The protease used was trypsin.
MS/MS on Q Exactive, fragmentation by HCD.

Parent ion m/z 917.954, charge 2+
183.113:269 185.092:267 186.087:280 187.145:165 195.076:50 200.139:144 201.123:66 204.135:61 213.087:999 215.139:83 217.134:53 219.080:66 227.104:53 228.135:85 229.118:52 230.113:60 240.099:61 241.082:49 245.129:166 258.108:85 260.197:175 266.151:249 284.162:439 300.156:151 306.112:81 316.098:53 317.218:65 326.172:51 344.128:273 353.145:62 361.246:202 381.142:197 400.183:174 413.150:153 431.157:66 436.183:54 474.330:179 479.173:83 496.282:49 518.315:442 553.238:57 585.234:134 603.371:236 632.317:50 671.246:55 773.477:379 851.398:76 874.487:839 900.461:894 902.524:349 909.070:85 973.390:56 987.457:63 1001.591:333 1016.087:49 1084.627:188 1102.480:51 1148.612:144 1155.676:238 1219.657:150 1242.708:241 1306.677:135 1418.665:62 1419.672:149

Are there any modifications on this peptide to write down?
Yes. What should be reported: oxidation on M8.

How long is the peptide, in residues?
The peptide is 17 residues long.

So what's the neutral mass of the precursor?
M = (m/z − 1.00728) × 2 = 1833.893 Da.

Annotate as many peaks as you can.
186.087 = b(2), 260.197 = y(2), 300.156 = int(EGI), 306.112 = int(SAM(+15.99)), 344.128 = int(PDM), 361.246 = y(3), 381.142 = b(4)-NH3, 431.157 = int(PDMS), 474.330 = y(4), 603.371 = y(5), 773.477 = y(7), 902.524 = y(8), 1001.591 = y(9), 1084.627 = y(10)-CH4SO, 1148.612 = y(10), 1219.657 = y(11)

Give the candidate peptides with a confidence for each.
  ANPDMSAM(+15.99)VEGIELTLK, probability 0.99

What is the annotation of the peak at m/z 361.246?
The peak at m/z 361.246 comes from y(3), that is, the last 3 residues (TLK), charge 1+.

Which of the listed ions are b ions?
b2.